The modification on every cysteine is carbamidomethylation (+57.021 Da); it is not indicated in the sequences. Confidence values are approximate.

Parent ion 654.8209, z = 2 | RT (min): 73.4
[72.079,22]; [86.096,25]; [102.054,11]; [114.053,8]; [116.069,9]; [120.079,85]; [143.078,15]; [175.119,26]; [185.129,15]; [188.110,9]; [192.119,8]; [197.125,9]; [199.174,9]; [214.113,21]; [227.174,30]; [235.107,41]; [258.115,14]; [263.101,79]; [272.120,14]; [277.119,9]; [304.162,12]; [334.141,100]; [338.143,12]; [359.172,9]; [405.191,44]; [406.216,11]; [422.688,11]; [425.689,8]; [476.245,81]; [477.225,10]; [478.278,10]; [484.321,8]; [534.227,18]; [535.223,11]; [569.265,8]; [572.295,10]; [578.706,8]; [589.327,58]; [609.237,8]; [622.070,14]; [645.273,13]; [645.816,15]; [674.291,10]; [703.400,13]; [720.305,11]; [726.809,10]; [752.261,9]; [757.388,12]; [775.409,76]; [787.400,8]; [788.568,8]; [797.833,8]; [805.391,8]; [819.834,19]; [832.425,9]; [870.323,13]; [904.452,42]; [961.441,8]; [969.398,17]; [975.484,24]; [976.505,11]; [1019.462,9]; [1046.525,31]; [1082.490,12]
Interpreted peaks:
m/z 334.141: b3
m/z 120.079: Imm-F
m/z 476.245: y4
m/z 263.101: b2
m/z 775.409: y6
m/z 589.327: y5
m/z 904.452: y7
m/z 235.107: a2
m/z 1046.525: y9
m/z 175.119: y1
m/z 86.096: Imm-L/I
m/z 975.484: y8
m/z 534.227: b5
m/z 645.816: precursor-H2O(2+)
m/z 185.129: internal LA
m/z 757.388: y6-H2O
m/z 304.162: y2
m/z 720.305: b6
m/z 102.054: Imm-E
m/z 572.295: y5-NH3
Proposed peptide: FDAAEWLATER
Conf.: fairly confident, 90%
Competing matches: -
PTMs: none | Calculated monoisotopic mass: 1307.6146 Da | Explained intensity: 59% | From protein: Type I phosphodiesterase/nucleotide pyrophosphatase (HFX_1586, I3R4Y2) | Organism: Haloferax mediterranei

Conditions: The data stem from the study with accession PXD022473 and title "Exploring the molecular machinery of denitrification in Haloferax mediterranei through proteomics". Source species: Haloferax mediterranei ATCC 33500. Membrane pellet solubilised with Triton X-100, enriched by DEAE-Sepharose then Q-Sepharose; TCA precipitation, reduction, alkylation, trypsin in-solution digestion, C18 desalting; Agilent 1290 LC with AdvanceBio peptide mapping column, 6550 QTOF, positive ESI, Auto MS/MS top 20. Recorded for this sample: strain: R-4 (ATCC 33500); material: membrane fraction (detergent micelles); genotype: wild type; treatment: anaerobic with 50 mM nitrate (denitrifying); time: 6 days anaerobic incubation; medium: 20% salt water with 0.5% yeast extract; extract: Triton X-100 solubilised membrane proteins; method: reversed-phase peptide LC, positive ESI QTOF, Auto MS/MS. Proteins were cut into peptides with trypsin. Fragmented using CID.